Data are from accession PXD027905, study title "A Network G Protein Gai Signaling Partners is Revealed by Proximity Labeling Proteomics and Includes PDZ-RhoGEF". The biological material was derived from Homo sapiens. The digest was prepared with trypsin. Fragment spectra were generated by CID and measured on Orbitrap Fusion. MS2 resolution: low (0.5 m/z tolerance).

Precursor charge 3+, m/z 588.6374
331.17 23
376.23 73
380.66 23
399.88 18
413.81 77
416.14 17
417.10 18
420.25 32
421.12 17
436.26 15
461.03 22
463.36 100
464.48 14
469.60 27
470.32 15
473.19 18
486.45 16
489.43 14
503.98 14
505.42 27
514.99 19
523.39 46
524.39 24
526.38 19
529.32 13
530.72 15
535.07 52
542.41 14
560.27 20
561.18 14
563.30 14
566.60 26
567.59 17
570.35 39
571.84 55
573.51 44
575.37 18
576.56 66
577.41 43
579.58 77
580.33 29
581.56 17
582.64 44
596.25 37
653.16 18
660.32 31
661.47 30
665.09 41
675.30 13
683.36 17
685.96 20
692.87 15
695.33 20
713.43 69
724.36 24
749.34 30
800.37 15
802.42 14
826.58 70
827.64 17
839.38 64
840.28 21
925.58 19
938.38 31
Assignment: [TMT6plex]-LLQEIVDQC[Carbamidomethyl]M[Oxidation]NR, firm
Mods: a TMT 6/10/11-plex tag on the N-terminus, carbamidomethylation on C9 and oxidation on M10 | Elemental formula: C70[13C]4H127N20[15N]O24S2 | Calculated mass: 1762.8909 Da | Error: -0.3 ppm | Intensity explained: 31% | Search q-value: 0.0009 | Protein match: Serine palmitoyltransferase 1 (SPTLC1, O15269) | Residues: 411-422
Peak labels:
  420.25 y6++
  436.26 y3+
  463.36 b6++
  526.38 y8++
  582.64 p-H2O+++
  596.25 y4+
  665.09 b9++
  713.43 b4+
  724.36 y5+
  826.58 b5+
  827.64 b5+ isotope
  839.38 y6+
  840.28 y6+ isotope
  925.58 b6+
  938.38 y7+